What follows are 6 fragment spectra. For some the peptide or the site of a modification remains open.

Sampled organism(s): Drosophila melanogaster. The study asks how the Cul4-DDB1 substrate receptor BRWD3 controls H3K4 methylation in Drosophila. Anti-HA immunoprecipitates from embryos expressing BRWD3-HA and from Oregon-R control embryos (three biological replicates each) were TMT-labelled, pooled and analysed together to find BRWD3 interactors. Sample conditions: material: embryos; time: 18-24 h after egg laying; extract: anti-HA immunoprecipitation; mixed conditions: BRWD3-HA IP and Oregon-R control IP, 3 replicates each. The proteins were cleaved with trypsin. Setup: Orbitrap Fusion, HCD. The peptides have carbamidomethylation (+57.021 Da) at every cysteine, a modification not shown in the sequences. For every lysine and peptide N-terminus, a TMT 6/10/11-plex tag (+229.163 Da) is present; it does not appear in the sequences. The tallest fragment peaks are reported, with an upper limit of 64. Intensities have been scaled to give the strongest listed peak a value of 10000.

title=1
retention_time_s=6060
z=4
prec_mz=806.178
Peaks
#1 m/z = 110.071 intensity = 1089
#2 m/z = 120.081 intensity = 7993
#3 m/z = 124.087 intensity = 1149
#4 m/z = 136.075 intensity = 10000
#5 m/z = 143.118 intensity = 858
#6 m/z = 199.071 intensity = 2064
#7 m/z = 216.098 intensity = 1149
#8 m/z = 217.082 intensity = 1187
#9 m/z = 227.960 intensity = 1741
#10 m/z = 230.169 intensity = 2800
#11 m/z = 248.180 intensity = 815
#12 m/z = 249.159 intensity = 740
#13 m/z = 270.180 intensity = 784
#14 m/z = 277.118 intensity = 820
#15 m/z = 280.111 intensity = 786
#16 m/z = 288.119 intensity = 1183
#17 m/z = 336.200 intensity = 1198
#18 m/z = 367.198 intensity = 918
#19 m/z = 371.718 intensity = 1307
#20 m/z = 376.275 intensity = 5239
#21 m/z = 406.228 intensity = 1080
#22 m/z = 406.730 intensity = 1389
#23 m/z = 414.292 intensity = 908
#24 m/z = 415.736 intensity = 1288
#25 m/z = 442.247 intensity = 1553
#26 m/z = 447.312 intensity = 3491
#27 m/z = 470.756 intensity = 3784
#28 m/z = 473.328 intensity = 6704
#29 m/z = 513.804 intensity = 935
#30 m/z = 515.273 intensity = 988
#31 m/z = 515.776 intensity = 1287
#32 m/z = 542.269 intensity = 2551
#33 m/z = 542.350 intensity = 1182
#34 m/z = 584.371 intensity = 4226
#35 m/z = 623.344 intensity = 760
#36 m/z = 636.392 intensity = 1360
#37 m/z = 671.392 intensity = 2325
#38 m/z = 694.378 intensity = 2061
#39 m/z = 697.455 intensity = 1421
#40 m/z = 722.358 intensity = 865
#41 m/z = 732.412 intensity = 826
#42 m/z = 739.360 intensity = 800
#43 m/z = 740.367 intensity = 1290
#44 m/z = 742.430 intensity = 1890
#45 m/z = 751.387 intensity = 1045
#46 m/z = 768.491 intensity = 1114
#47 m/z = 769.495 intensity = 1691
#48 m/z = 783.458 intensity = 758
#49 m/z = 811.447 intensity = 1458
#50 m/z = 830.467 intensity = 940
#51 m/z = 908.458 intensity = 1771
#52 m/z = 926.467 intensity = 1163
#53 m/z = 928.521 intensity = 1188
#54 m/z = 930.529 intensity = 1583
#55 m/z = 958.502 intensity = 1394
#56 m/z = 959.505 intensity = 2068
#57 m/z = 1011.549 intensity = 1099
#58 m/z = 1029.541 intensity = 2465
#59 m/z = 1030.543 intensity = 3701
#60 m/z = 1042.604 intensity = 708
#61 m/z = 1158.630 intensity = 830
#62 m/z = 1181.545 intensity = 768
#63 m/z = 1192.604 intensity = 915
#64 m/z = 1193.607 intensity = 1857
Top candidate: ALQEASEAYLVGLFEDTNLCAIHAK
Estimated probability: 99%
Molecular formula: C138[13C]8H231N33[15N]2O44S
Share of listed intensity explained: 50%
Backbone bonds with an ion: 13 of 24
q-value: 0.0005
Cleavage: one end was not made by the enzyme
Assigned peaks:
136.075 Imm-Y
120.081 Imm-F
376.275 y_1
584.371 y_3
447.312 y_2
230.169 cleaved tag
1029.541 b_8
671.392 b_4
199.071 int SE-H2O
742.430 b_5
811.447 b_6-H2O
697.455 y_4
958.502 b_7
928.521 y_6
217.082 int SE
288.119 int EAS
542.350 b_3
216.098 int TN
768.491 y_5
110.071 Imm-H
1192.604 b_9
414.292 b_2
277.118 int FE
270.180 int LVG

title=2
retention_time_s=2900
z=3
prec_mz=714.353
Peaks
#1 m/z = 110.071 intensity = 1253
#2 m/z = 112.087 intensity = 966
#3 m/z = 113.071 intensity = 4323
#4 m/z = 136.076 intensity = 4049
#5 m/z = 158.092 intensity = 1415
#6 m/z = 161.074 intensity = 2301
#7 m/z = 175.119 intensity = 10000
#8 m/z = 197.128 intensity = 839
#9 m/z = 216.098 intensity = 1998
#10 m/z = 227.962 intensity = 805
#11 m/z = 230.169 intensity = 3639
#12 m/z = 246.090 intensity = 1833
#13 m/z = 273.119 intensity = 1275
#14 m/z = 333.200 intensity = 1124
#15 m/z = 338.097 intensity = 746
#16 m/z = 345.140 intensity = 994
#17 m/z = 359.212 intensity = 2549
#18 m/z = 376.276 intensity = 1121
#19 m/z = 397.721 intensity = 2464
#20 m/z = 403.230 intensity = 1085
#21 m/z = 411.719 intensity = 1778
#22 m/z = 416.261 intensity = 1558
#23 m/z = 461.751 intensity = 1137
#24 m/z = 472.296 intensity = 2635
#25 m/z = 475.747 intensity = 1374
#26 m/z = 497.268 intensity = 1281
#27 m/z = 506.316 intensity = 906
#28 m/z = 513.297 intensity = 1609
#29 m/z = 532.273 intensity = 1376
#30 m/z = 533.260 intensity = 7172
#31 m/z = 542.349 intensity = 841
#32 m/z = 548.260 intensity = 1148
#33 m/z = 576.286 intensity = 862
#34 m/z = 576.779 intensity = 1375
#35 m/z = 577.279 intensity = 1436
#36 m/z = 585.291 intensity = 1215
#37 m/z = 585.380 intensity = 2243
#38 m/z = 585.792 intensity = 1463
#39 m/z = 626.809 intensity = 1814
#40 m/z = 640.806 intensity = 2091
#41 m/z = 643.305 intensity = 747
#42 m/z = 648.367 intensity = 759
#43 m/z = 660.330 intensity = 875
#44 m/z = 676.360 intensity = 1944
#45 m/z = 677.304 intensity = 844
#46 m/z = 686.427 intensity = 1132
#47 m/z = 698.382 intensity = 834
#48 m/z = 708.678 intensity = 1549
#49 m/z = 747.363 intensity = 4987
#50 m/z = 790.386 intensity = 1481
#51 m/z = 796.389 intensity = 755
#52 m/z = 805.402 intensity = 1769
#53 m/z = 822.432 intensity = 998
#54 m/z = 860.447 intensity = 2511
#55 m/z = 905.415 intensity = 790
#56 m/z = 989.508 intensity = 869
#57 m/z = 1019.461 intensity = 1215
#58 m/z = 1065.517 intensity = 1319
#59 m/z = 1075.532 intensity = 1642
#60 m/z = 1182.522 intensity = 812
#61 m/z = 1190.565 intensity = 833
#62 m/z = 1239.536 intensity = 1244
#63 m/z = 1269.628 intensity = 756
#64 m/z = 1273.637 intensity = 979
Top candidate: RSGYEQDSQLSQELDR selected as M+1
Estimated probability: 99%
Molecular formula: C85[13C]4H143N26[15N]O34
Share of listed intensity explained: 55%
Backbone bonds with an ion: 10 of 15
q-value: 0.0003
Protein match: Titin (sls, Q9I7U4)
Assigned peaks:
175.119 y_1
533.260 b_7^2
747.363 y_6
136.076 Imm-Y
230.169 cleaved tag
860.447 y_7
640.806 b_9^2
216.098 int SQ
676.360 b_4-NH3
411.719 b_5^2
805.402 b_5-NH3
1075.532 y_9
513.297 b_3-NH3
577.279 b_8^2+i
158.092 y_1-NH3
532.273 y_4
576.779 b_8^2
475.747 b_6^2
1065.517 b_7
273.119 y_2-NH3
403.230 y_3
822.432 b_5
345.140 int SQE
112.087 Imm-R-NH3
660.330 y_5
1190.565 y_10
796.389 b_12-NH3^2
643.305 y_5-NH3

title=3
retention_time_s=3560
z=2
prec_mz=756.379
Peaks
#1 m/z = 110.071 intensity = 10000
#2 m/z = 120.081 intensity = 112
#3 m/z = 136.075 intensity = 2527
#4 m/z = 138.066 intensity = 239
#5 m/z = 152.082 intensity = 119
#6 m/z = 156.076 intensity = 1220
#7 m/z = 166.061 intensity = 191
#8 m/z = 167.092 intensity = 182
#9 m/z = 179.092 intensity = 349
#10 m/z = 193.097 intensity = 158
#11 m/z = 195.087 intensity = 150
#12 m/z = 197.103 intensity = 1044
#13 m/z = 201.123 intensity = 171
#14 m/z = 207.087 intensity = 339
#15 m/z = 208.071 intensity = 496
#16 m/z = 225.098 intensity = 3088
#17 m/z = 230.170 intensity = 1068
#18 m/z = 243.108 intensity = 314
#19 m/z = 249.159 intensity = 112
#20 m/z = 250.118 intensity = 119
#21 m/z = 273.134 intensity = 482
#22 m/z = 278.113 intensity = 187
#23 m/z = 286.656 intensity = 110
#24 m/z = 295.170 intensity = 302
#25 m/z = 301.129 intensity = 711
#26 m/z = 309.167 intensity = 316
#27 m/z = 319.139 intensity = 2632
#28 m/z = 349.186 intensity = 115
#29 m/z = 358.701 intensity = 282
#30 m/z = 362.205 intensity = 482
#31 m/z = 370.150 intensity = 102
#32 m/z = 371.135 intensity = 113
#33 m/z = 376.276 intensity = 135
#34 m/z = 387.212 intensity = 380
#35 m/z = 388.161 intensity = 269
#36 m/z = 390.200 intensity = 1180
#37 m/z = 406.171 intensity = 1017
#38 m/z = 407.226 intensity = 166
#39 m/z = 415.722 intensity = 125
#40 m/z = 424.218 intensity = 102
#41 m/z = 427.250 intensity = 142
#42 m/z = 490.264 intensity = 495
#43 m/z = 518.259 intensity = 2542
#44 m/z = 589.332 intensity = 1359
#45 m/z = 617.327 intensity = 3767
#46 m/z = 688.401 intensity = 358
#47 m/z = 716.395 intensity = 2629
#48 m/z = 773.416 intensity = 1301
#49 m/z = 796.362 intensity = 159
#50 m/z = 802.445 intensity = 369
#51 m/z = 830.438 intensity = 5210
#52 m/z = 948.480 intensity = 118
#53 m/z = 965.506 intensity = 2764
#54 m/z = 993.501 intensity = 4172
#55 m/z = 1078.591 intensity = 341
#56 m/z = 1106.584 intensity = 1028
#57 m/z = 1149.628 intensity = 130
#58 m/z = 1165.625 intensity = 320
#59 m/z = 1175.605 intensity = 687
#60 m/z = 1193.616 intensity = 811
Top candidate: CQVVGGYISHY
Estimated probability: 99%
Molecular formula: C65[13C]4H103N16[15N]O19S
Share of listed intensity explained: 89%
Backbone bonds with an ion: 9 of 10
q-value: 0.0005
Protein match: Myosin heavy chain 95F (jar, Q01989)
Cleavage: one end was not made by the enzyme
Assigned peaks:
110.071 Imm-H
830.438 b_6
993.501 b_7
617.327 b_3
225.098 int SH
965.506 a_7
319.139 y_2
716.395 b_4
518.259 b_2
136.075 Imm-Y
589.332 a_3
773.416 b_5
390.200 b_1
230.170 cleaved tag
197.103 int SH-CO
1106.584 b_8
406.171 y_3
1193.616 b_9
301.129 y_2-H2O
1175.605 b_9-H2O
490.264 a_2
362.205 a_1
802.445 a_6
688.401 a_4
1078.591 a_8
207.087 int SH-H2O
1165.625 a_9
388.161 y_3-H2O
278.113 int GGY
201.123 int IS
796.362 y_7

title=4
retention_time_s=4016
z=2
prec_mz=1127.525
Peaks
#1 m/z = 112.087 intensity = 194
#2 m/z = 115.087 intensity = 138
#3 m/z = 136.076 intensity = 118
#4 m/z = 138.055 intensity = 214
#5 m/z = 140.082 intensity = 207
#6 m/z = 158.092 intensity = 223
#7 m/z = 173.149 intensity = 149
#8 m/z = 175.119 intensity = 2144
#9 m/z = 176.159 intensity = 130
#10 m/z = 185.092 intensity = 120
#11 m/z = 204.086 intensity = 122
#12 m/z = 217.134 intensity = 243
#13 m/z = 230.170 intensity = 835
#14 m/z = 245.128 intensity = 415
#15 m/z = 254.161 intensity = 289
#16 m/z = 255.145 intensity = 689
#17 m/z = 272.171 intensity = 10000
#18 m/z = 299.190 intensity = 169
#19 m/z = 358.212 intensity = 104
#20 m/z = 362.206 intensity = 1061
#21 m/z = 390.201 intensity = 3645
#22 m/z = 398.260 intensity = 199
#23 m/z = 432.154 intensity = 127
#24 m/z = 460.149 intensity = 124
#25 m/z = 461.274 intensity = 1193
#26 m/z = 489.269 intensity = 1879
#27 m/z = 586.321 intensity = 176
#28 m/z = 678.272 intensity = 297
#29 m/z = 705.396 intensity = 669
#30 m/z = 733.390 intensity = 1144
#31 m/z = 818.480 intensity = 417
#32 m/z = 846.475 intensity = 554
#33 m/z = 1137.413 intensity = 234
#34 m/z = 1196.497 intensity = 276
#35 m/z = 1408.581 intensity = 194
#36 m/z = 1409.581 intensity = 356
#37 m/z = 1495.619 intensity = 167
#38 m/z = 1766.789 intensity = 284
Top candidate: CVPFIPDSCPSGTYGDPR
Estimated probability: 90%
Molecular formula: C95[13C]4H149N24[15N]O31S2
Share of listed intensity explained: 91%
Backbone bonds with an ion: 8 of 17
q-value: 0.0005
Protein match: Terribly reduced optic lobes, isoform BD (trol, A0ACD4DAU3)
Cleavage: one end was not made by the enzyme
Assigned peaks:
272.171 y_2
390.201 b_1
175.119 y_1
489.269 b_2
461.274 a_2
733.390 b_4
362.206 a_1
230.170 cleaved tag
255.145 y_2-NH3
705.396 a_4
846.475 b_5
818.480 a_5
245.128 int PF
254.161 y_2-H2O
1196.497 y_11
217.134 int PF-CO
158.092 y_1-NH3
1408.581 y_13
112.087 Imm-R-NH3
586.321 b_3
432.154 int SCPS
460.149 int PDSC
185.092 int PS
136.076 Imm-Y
358.212 int PFI

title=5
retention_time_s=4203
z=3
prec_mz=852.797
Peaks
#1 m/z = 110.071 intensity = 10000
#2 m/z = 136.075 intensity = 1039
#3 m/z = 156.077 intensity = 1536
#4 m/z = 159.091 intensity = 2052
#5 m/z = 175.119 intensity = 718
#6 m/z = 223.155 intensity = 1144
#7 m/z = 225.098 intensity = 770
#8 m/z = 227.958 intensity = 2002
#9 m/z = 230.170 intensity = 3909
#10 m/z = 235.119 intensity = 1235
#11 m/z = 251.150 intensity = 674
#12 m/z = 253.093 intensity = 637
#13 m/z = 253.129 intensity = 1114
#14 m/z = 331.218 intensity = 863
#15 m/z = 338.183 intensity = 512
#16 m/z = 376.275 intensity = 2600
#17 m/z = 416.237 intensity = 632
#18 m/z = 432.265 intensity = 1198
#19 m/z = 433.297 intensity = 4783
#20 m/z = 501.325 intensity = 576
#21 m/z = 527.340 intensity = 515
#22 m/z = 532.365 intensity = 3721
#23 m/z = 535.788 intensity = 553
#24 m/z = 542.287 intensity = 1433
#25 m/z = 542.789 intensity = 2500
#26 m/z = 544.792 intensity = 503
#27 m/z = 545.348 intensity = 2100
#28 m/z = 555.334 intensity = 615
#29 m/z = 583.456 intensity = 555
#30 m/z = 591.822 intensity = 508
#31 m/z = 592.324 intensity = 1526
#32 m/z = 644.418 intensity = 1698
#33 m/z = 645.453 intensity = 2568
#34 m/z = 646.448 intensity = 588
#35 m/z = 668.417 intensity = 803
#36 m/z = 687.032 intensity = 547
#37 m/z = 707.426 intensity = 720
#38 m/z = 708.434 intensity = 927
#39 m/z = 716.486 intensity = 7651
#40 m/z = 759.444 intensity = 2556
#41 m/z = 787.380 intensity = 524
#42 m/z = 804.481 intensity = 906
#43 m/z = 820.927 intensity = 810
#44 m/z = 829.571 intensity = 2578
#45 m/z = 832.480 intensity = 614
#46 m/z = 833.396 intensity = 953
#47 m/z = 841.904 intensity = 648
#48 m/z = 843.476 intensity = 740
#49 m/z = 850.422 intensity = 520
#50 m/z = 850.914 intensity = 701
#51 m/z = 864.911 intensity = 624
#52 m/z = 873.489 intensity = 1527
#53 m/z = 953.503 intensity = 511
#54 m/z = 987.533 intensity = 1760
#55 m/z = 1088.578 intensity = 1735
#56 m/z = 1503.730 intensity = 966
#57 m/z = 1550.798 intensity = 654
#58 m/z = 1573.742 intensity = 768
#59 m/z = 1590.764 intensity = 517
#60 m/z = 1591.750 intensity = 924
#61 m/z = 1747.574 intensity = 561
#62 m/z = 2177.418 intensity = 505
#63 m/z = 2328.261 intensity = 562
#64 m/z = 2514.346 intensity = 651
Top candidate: TTLVDNNTWNN(deam)SHIALVGK
Estimated probability: 55%
Could also be: TTLVDNNTWN(deam)NSHIALVGK [40%]
Same sequence; the site is what is uncertain.
Protein match: dolichyl-diphosphooligosaccharide--protein glycotransferase (Stt3B, Q7KN63)
Assigned peaks (best match):
110.071 Imm-H
716.486 y_5
433.297 y_2
230.170 cleaved tag
532.365 y_3
376.275 y_1
829.571 y_6
645.453 y_4
759.444 b_5
545.348 b_3
159.091 Imm-W
987.533 b_7
1088.578 b_8
644.418 b_4
873.489 b_6
432.265 b_2
223.155 int HI-CO
1503.730 b_11
331.218 b_1
225.098 int SH
1573.742 b_12-NH3
251.150 int HI
1590.764 b_12
527.340 y_8^2
338.183 int SHI

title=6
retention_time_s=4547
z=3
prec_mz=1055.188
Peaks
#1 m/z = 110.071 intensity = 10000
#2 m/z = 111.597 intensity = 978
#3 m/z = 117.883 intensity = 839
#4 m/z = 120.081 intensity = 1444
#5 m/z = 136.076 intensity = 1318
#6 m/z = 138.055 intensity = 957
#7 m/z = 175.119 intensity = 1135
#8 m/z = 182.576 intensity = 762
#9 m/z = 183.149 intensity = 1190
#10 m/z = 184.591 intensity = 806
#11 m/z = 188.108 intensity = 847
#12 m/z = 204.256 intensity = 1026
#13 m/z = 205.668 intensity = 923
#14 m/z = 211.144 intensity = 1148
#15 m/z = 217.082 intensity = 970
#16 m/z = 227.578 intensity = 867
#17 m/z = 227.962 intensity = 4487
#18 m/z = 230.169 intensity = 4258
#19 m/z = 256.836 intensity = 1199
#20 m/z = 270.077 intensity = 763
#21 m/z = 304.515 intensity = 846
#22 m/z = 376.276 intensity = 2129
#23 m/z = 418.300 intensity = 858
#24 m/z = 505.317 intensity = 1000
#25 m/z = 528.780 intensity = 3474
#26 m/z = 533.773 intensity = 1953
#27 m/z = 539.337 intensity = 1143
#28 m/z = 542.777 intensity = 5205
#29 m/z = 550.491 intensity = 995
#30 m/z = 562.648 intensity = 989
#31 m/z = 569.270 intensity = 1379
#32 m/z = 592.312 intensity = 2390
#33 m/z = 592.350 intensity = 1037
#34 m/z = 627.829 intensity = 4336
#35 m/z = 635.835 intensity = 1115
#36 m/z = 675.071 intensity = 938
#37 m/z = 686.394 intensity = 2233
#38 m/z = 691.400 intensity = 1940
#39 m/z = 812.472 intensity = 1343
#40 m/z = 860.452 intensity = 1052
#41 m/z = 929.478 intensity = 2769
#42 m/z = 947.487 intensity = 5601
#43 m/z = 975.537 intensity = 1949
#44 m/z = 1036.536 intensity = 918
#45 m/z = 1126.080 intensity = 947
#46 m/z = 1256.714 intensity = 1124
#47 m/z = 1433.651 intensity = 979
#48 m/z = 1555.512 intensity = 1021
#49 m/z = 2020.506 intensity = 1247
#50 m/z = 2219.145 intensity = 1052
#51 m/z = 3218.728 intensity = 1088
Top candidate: EIVDSSSHVAFYTFNSSQNEWEK selected as M+1
Estimated probability: 90%
Molecular formula: C136[13C]8H210N32[15N]2O46
Share of listed intensity explained: 52%
Backbone bonds with an ion: 9 of 22
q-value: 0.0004
Assigned peaks:
110.071 Imm-H
947.487 b_7
542.777 b_8^2
627.829 b_10^2
230.169 cleaved tag
929.478 b_7-H2O
592.312 b_9^2
686.394 b_4
376.276 y_1
533.773 b_8-H2O^2
691.400 y_3
120.081 Imm-F
136.076 Imm-Y
860.452 b_6
505.317 y_2